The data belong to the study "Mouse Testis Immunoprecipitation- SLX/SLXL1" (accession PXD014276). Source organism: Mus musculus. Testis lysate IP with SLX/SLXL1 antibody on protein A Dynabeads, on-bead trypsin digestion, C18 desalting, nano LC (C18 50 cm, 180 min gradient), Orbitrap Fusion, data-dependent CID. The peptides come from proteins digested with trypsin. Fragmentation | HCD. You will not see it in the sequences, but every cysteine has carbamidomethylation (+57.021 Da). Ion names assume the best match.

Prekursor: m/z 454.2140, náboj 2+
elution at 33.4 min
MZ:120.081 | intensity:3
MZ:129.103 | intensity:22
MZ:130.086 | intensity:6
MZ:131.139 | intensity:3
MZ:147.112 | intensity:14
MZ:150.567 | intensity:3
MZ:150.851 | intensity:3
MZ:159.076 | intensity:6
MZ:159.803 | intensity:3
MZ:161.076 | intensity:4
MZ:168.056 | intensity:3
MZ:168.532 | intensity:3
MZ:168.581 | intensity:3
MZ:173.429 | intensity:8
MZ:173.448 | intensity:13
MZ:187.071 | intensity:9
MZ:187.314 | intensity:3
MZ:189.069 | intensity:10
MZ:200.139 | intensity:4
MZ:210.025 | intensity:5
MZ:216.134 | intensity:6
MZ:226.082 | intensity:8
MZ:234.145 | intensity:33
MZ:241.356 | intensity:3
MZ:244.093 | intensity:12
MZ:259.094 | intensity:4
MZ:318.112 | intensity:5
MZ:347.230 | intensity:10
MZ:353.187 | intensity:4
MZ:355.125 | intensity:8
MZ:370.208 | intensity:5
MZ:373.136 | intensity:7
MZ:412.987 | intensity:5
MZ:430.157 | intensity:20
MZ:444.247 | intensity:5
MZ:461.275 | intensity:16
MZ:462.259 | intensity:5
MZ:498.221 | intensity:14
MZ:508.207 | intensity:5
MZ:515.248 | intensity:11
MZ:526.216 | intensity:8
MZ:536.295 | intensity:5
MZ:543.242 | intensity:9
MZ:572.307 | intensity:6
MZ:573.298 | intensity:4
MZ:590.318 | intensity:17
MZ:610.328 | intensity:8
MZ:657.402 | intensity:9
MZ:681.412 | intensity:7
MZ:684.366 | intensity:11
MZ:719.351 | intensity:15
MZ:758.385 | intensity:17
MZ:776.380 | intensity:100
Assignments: y1-H2O = 129.103; y1-NH3 = 130.086; y1 = 147.112; internal GE-CO = 159.076; a2 = 161.076; internal GE = 187.071; b2 = 189.069; y2-H2O = 216.134; internal EN-H2O = 226.082; y2 = 234.145; internal EN = 244.093; internal EE = 259.094; b3 = 318.112; y3 = 347.230; internal EEN-H2O = 355.125; internal EEN = 373.136; internal GEEN = 430.157; y4-NH3 = 444.247; y4 = 461.275; y5-H2O = 572.307; y5-NH3 = 573.298; y5 = 590.318; y6 = 719.351; y7 = 776.380
Rank 1: MGEENISK (prob. 99%)
Modifications: none; Chemical formula: C36H62N10O15S; Precursor mass error: +1.9 ppm; Bond coverage: 7 of 7; Protein's organism: Mus musculus; Residues the ladder does not order: none